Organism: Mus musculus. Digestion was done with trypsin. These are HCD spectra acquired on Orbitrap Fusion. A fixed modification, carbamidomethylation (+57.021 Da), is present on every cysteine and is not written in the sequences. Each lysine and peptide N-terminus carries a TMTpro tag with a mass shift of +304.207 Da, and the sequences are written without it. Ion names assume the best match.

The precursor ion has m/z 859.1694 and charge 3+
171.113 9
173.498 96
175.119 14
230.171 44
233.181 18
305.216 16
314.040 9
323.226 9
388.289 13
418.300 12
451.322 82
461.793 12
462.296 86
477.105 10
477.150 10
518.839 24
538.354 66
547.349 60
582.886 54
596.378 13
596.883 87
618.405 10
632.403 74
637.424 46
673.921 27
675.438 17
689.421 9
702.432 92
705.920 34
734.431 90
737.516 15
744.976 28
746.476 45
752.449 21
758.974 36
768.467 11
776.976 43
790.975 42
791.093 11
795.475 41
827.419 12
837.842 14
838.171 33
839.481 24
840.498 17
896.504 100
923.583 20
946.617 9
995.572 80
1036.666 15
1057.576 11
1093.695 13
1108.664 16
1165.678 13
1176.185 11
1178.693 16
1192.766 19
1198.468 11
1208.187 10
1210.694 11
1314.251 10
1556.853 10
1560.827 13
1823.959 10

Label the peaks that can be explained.
internal IG 171.113; cleaved tag 305.216; y1 451.322; b3^2 462.296; b4^2 518.839; y2 538.354; b5^2 547.349; b6^2 596.883; b7^2 632.403; y3 637.424; b8^2 705.920; b9^2 734.431; b1 737.516; y4 752.449; b10^2 790.975; parent-CH4SO^3 837.842; parent-CH4SO^3 iso1 838.171; y5 839.481; y6 896.504; b3 923.583; y7 995.572; b4 1036.666; b5 1093.695; y8 1108.664; y9 1165.678; b6 1192.766

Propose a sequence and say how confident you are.
* KADIGVAM[Oxidation]GIVGSDVSK	firm

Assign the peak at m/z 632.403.
Ion b7^2 is the peak at m/z 632.403: the first 7 residues (KADIGVA), charge 2+.

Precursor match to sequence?
We calculate m/z 859.1697, so the error is -0.3 ppm.

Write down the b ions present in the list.
b1, b3, b4, b5, b6, b7, b8, b9 and b10.

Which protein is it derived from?
Sodium/potassium-transporting ATPase subunit alpha-1 (Atp1a1, Q8VDN2), residues 727 to 743.